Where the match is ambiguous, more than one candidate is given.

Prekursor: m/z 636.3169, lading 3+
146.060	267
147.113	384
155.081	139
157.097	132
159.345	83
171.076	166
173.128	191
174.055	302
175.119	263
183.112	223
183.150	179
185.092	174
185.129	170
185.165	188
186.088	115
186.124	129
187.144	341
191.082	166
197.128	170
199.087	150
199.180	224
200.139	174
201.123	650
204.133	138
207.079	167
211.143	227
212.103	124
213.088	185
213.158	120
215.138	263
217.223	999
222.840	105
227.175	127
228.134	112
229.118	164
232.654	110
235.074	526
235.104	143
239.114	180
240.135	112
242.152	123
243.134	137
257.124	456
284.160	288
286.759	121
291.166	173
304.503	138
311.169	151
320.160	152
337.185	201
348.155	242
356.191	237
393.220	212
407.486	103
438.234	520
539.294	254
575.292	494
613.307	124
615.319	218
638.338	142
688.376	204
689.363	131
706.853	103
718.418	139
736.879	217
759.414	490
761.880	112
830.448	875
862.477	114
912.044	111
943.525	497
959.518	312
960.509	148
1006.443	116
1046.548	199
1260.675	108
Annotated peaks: {"147.113": "y1", "171.076": "b2-CH4SO", "186.124": "y2-H2O", "204.133": "y2", "207.079": "a2", "235.074": "b2", "284.160": "b3-CH4SO", "291.166": "y3", "320.160": "a3", "348.155": "b3", "393.220": "int AAIH", "438.234": "y4", "575.292": "y5", "688.376": "y6", "736.879": "y14++", "759.414": "y7", "830.448": "y8", "943.525": "y9", "1260.675": "y12"}
Peptide: M[Oxidation]SLSPDGM[Oxidation]LLAAIHFSGK
Assignment confidence: 0.99
Mods: oxidation on M1 and oxidation on M8
Elemental formula: C83H135N21O26S2
Calculated monoisotopic mass: 1905.9329 Da
Explained intensity: 35%
Bonds covered: 13 of 17
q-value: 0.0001
Protein: NBAS subunit of NRZ tethering complex (NBAS, A2RRP1)
Observed mass: 1905.929 Da

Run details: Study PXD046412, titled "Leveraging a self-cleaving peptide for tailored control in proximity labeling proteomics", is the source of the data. Species: Homo sapiens. Conditions of this sample: material: cells; extract: streptavidin pull-down of biotinylated proteins. Proteolytic enzyme: trypsin. Recorded on Q Exactive HF. Fragment peaks have been charge-reduced to 1+ wherever their charge could be determined.